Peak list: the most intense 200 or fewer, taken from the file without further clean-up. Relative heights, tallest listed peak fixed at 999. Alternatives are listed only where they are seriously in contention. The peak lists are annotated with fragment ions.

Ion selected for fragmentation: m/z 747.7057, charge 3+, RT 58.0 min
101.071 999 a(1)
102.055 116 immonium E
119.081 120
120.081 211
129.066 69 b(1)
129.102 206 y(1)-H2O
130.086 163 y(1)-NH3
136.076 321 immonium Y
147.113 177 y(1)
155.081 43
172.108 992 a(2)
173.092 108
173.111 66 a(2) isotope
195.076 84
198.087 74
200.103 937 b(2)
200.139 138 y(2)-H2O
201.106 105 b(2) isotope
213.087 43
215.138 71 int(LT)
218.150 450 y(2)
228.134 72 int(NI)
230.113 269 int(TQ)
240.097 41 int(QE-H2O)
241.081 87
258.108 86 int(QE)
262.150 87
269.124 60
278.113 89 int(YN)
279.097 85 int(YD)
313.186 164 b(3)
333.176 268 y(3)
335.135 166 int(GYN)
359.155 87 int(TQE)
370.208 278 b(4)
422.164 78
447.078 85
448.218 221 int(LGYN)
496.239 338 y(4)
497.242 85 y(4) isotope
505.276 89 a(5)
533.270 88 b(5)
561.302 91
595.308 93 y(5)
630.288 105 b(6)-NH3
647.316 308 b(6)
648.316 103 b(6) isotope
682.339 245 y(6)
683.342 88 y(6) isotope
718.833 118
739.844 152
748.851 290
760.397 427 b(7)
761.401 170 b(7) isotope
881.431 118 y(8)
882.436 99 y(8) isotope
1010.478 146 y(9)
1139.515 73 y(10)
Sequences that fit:
  (+57.02)-AALGYNILTQEEAQSVYDAK	90%
Matched intensity: 84%; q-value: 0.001; Precursor neutral mass: 2240.095 Da

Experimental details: Sample source (organism): Mus musculus. Experimental condition: strain: CD1; material: plasma; extract: heparin-bound fraction; health: normal pancreas. The proteins had been digested by trypsin. The experiment used Q Exactive as its mass spectrometer.